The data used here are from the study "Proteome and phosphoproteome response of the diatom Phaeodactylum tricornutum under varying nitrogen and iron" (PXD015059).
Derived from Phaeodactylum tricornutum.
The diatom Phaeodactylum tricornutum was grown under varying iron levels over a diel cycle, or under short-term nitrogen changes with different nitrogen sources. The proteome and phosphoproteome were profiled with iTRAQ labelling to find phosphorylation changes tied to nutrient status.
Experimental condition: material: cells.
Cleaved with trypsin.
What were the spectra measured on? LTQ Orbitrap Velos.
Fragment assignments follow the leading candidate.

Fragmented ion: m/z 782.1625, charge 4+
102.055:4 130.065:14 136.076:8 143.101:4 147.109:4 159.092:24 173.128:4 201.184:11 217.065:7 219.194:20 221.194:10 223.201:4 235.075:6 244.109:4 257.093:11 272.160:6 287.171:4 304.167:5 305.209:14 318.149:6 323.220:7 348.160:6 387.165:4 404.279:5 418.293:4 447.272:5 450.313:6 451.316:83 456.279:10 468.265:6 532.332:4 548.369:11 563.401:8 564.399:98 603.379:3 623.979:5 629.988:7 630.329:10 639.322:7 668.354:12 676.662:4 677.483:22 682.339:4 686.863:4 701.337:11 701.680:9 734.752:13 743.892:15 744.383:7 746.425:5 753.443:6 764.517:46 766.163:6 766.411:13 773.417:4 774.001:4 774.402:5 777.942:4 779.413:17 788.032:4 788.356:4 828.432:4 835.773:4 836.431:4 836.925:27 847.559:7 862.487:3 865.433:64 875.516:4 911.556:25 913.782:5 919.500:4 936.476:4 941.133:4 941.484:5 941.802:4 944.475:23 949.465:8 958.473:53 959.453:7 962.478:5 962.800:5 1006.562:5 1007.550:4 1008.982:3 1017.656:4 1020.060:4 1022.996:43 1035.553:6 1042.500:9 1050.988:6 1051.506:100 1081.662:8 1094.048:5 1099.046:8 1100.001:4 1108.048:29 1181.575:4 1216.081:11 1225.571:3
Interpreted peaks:
* 102.055 = E immonium
* 159.092 = W immonium
* 217.065 = M[Oxidation]S-H2O internal
* 235.075 = M[Oxidation]S internal
* 244.109 = GW internal
* 318.149 = GLM[Oxidation] internal
* 348.160 = LM[Oxidation]S internal
* 447.272 = y5-H2O++
* 451.316 = y1
* 456.279 = y5++
* 532.332 = y7-H2O++
* 564.399 = y2
* 630.329 = b10++
* 677.483 = y3
* 686.863 = b11++
* 743.892 = b12++
* 764.517 = y4
* 766.163 = precursor-CH4SO++++
* 766.411 = precursor-CH4SO++++ 13C
* 779.413 = b13++
* 836.925 = b14++
* 847.559 = y5-CH4SO
* 865.433 = b15++
* 911.556 = y5
* 949.465 = b16-H2O++
* 958.473 = b16++
* 1017.656 = y7-CH4SO
* 1022.996 = b17++
* 1035.553 = b8
* 1042.500 = b18-H2O++
* 1051.506 = b18++
* 1081.662 = y7
* 1099.046 = b19-H2O++
* 1108.048 = b19++
* 1181.575 = b20++
* 1216.081 = b21-H2O++
Proposed sequence: [iTRAQ8plex]-TASSVDGLHSLNADGWEGLM[Oxidation]SLLK[iTRAQ8plex]
Confidence: 99%
Lower-ranked matches: none
PTMs: an iTRAQ 8-plex tag on the N-terminus, oxidation on M20 and an iTRAQ 8-plex tag on K24
Molecular formula: C122[13C]14H221N35[15N]2O44S
Calculated monoisotopic mass: 3124.6324 Da
Precursor error: -3.7 ppm
Intensity explained: 66%
Bonds covered: 15 of 23
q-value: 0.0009
Source protein: SEC7 domain-containing protein (PHATRDRAFT_54143, B7FTA4)
Protein positions: 1391-1414
Species: Phaeodactylum tricornutum
Precursor neutral mass: 3124.621 Da
Order not fixed by the main ion series: T1-L8, H9-S10